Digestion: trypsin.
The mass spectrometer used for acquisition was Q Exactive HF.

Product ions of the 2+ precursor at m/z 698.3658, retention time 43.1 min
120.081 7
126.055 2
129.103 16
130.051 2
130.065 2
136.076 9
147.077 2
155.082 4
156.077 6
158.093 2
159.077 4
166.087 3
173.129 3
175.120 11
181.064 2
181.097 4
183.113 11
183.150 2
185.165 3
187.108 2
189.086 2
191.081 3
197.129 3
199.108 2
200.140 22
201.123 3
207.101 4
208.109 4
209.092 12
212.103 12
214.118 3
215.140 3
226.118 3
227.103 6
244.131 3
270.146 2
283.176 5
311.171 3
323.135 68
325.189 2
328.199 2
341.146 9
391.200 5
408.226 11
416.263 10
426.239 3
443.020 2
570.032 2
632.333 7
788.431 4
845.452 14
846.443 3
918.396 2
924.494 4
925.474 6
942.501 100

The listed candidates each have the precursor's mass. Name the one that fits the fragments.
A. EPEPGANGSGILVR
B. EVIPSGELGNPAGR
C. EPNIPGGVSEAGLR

C: EPNIPGGVSEAGLR. The b and y ion matches total 2 for A, 1 for B and 8 for C.

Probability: 99%
Peak assignments: 942.501 y10, 323.135 b3-H2O, 845.452 y9, 209.092 b2-H2O, 212.103 int. PN, 175.120 y1, 416.263 y4, 341.146 b3, 632.333 y6, 227.103 b2, 925.474 y10-NH3, 788.431 y8, 924.494 y10-H2O, 155.082 int. PG, 244.131 int. GVS, 311.171 int. PGGV, 226.118 int. GVS-H2O, 214.118 int. GGV, 325.189 int. PNI, 199.108 a2, 158.093 y1-NH3, 328.199 y3-NH3, 187.108 int. VS